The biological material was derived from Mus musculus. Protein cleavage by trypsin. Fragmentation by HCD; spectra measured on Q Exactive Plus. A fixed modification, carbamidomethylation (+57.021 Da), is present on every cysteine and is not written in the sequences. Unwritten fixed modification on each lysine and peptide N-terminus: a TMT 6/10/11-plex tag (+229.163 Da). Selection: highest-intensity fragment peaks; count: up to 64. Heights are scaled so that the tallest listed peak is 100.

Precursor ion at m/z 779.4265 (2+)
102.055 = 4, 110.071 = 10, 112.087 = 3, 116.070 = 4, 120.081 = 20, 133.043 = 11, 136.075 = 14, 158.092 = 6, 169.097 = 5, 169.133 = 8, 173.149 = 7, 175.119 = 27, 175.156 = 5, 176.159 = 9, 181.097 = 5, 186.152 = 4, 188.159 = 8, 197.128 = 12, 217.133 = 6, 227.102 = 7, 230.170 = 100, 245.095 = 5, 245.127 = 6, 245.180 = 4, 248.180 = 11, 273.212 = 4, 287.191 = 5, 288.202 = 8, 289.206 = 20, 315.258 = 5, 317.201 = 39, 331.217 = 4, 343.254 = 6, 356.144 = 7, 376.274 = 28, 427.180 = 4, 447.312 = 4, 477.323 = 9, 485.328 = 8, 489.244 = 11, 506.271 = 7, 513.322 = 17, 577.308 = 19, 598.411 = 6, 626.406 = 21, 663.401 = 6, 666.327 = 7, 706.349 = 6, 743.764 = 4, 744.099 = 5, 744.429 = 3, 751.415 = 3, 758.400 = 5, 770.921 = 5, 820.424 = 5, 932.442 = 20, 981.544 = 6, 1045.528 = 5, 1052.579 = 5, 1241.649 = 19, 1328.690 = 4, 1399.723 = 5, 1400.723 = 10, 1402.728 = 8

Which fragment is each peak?
immonium E (102.06); immonium R-NH3 (112.09); immonium F (120.08); y1-NH3 (158.09); y1 (175.12); intact tag (230.17); a1 (289.21); b1 (317.20); internal-PEE (356.14); internal-PEEA (427.18); a3 (485.33); y4-NH3 (489.24); y4 (506.27); b3 (513.32); y5 (577.31); a4 (598.41); b4 (626.41); y6 (706.35); y8 (932.44); b7 (981.54); y9 (1045.53); b8 (1052.58); y11 (1241.65)

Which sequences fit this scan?
SPVLPEEAPFSR
P(correct): 99%